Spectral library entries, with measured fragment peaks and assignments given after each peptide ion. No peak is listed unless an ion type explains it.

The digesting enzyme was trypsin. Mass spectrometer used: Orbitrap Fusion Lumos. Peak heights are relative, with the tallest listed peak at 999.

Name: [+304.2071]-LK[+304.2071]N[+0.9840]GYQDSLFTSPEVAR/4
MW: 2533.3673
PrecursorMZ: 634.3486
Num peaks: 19
120.080 637 immonium F
175.118 411 y1+
286.162 124 y5++
305.213 220 tag ion
418.297 111 b1+
425.804 401 b2++
483.316 638 b3++
511.826 999 b4++
554.292 139 y5-NH3+
571.319 614 y5+
593.358 675 b5++
657.387 385 b6++
658.350 519 y6+
714.899 623 b7++
749.411 576 b8-H2O++
758.415 927 b8++
759.398 863 y7+
814.957 229 b9++
906.462 640 y8+
ID confidence: firm